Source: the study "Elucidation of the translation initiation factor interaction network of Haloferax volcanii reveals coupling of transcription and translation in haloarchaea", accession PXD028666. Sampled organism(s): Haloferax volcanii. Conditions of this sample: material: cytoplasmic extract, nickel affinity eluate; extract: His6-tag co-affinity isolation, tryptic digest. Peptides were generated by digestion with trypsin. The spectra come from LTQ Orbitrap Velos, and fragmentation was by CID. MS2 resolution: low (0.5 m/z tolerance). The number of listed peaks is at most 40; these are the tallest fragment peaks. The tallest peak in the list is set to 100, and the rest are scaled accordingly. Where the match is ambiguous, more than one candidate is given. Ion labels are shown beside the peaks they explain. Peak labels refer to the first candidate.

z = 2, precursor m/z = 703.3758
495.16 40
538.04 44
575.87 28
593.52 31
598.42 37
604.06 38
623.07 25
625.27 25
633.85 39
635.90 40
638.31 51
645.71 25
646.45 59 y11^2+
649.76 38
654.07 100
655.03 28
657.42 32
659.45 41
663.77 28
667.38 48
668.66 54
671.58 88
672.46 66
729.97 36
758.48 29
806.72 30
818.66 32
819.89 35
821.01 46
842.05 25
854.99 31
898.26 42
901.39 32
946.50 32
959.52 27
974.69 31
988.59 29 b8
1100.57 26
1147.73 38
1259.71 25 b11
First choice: NVNVFREESALK
ID confidence: 90%
Modified residues: none | Chemical formula: C61H100N18O20 | Theoretical neutral mass: 1404.7361 Da | Explained intensity: 7% | Cleavages seen: 3 of 11 | Measured neutral mass: 1404.737 Da